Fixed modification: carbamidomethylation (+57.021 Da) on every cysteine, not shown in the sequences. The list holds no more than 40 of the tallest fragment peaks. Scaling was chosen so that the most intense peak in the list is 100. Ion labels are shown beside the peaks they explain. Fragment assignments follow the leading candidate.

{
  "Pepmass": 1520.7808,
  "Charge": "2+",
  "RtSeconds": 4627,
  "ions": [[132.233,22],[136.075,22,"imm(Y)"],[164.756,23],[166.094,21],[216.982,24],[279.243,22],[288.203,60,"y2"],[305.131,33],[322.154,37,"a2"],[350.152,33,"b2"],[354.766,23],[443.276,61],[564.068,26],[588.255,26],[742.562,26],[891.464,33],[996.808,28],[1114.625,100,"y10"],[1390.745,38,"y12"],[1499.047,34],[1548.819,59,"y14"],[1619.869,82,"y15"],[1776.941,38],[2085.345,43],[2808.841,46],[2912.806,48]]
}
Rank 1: WYVSASDNLTGAGVAGTYIGTNLQALELR - 0.60
Measured neutral mass: 3039.547 Da

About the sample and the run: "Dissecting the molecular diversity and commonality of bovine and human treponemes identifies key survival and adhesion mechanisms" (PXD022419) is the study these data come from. Proteins were cut into peptides with trypsin. What were the spectra measured on? Q Exactive.